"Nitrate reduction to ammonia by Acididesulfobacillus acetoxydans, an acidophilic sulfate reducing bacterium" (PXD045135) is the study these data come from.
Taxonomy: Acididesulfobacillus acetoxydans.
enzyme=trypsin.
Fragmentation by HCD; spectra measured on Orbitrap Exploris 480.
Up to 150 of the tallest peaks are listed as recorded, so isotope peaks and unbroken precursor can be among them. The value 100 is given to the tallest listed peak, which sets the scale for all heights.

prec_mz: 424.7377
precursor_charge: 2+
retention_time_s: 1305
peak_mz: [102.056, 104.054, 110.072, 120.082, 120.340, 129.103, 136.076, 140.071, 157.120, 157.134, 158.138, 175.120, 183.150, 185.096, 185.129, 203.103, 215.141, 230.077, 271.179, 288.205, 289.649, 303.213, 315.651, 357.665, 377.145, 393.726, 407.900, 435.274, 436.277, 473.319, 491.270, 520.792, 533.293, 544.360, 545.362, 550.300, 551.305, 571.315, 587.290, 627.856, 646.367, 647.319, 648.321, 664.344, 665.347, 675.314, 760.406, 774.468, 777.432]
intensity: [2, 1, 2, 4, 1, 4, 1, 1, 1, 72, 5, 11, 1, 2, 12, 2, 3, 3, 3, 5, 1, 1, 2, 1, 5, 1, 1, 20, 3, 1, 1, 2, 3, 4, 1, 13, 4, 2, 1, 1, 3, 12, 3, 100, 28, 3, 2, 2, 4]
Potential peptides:
1. AINDFIR: almost certain, 99%
Mods: none
Cleavages seen: 6 of 6
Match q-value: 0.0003
Organism: Acididesulfobacillus acetoxydans
Precursor neutral mass: 847.461 Da
What each peak is: F immonium 120.08, a2 157.13, a2+i 158.14, y1 175.12, b2 185.13, int ND 230.08, a3 271.18, y2 288.21, int NDF 377.15, y3 435.27, y3+i 436.28, y4 550.30, y4+i 551.31, y5-NH3 647.32, y5-NH3+i 648.32, y5 664.34, y5+i 665.35, y6-NH3 760.41, y6 777.43